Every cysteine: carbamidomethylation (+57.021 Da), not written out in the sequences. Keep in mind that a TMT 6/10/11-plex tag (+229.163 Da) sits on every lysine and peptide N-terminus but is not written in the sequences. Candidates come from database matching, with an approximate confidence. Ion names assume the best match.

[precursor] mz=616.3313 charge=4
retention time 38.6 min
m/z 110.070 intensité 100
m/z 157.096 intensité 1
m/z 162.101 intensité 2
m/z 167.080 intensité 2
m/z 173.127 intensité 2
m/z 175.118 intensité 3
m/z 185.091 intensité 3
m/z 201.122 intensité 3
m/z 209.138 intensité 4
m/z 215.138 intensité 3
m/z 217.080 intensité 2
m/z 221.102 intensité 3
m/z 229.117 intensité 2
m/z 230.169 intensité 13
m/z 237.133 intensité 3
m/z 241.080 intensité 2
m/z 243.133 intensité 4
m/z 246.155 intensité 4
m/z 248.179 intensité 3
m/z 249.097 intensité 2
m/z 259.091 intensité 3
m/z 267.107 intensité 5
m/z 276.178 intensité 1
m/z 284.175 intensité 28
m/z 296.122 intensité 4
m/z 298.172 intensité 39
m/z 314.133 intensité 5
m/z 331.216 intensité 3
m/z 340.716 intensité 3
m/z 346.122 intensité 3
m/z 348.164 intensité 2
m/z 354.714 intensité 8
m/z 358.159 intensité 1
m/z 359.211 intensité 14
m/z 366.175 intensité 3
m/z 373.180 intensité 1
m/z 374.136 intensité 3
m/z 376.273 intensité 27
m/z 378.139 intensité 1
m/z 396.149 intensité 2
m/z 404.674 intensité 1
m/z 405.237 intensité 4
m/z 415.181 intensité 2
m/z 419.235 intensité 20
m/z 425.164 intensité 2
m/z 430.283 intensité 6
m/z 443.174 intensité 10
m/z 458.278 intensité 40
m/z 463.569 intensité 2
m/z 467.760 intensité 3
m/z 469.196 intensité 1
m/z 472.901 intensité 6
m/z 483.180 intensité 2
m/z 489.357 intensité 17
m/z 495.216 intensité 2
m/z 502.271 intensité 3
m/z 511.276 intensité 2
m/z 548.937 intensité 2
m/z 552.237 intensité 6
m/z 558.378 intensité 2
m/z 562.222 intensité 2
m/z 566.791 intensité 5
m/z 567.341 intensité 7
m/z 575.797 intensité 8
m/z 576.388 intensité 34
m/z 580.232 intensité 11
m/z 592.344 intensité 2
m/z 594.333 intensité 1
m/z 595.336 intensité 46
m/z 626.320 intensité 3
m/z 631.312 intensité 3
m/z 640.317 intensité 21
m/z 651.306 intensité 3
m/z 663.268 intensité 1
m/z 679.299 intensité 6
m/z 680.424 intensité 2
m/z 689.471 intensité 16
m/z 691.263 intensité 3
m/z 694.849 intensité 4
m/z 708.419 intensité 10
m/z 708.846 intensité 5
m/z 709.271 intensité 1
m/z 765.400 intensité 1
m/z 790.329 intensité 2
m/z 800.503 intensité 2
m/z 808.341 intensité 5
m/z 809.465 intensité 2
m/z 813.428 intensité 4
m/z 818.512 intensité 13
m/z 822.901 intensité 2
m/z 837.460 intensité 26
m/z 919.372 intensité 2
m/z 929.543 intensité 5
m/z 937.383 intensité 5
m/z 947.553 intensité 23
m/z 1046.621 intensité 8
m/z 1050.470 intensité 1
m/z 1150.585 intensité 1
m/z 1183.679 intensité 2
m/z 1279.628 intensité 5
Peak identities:
110.070  immonium H
157.096  int PS-CO
167.080  int PS-H2O
173.127  int LS-CO
185.091  int PS
201.122  int LS
209.138  int VH-CO
215.138  int LE-CO
217.080  int SE
229.117  int VE
230.169  cleaved tag
237.133  int VH
241.080  int EE-H2O
243.133  int LE
249.097  int EH-H2O
259.091  int EE
267.107  int EH
296.122  int EPS-H2O
298.172  b(3)^2
314.133  int EPS
331.216  a(1)
346.122  int SEE
348.164  int EHV-H2O
354.714  b(4)^2
358.159  int VEE
359.211  b(1)
366.175  int EHV
376.273  y(1)
378.139  int EEH-H2O
396.149  int EEH
419.235  b(5)^2
430.283  a(2)
443.174  int EPSE
458.278  b(2)
467.760  b(6)^2
472.901  b(10)^3
483.180  int SEEH
489.357  y(2)
495.216  int EEHV
502.271  b(7)-H2O^2
511.276  b(7)^2
548.937  b(12)^3
558.378  y(3)-H2O
566.791  b(8)-H2O^2
567.341  a(3)
575.797  b(8)^2
576.388  y(3)
580.232  int PSEEH
592.344  y(8)^2
595.336  b(3)
631.312  b(9)-H2O^2
640.317  b(9)^2
679.299  int PSEEHV
680.424  a(4)
689.471  y(4)
708.419  b(4)
708.846  b(10)^2
800.503  y(5)-H2O
809.465  a(5)
813.428  y(12)^2
818.512  y(5)
822.901  b(12)^2
837.460  b(5)
929.543  y(6)-H2O
947.553  y(6)
1046.621  y(7)
1150.585  b(8)
1183.679  y(8)
1279.628  b(9)
Putative IDs: {"EVHLEPSEEHVEELSLK": "99%"}
Formula: C103[13C]8H178N24[15N]2O36; Mass error: -5.9 ppm; Explained intensity: 86%; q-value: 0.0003; Neutral mass: 2461.296 Da; Residues the ladder does not order: none

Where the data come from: Digestion was done with trypsin. Fragmentation was carried out by HCD.